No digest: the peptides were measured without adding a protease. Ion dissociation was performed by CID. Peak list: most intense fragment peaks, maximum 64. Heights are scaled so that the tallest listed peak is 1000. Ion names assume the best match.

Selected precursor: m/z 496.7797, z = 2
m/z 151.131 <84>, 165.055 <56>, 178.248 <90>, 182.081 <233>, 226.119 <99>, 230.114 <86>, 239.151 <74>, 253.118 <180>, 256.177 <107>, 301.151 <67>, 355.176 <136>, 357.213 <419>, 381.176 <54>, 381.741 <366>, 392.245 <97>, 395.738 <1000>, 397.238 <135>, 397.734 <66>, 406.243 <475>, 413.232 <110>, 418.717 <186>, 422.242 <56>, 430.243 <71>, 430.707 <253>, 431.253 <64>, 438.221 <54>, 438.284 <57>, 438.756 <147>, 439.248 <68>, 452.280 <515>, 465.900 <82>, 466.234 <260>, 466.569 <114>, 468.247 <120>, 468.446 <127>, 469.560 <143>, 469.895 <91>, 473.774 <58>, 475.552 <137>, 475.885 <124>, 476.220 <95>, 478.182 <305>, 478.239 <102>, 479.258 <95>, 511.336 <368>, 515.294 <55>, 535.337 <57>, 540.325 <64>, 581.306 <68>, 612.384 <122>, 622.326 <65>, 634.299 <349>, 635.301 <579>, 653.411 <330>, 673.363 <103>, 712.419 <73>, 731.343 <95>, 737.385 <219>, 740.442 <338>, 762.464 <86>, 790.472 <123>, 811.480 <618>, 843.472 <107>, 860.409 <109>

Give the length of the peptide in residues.
Length: 9 residues.

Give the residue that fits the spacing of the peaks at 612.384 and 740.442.
Peak-to-peak difference 128.058; matches glutamine (Q), residue mass 128.059.

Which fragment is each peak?
182.08	y1
253.12	y2
381.18	y3
737.39	y7
256.18	b2
511.34	b5
612.38	b6
740.44	b7
811.48	b8
406.24	b8^2
239.15	b2-NH3
397.24	b8-H2O^2
397.73	b8-NH3^2
301.15	internal-TQA
357.21	internal-VGVT

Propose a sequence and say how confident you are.
VRVGVTQAY [0.99]

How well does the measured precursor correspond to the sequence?
The theoretical value, m/z 496.7798, yields a relative error of -0.2 ppm.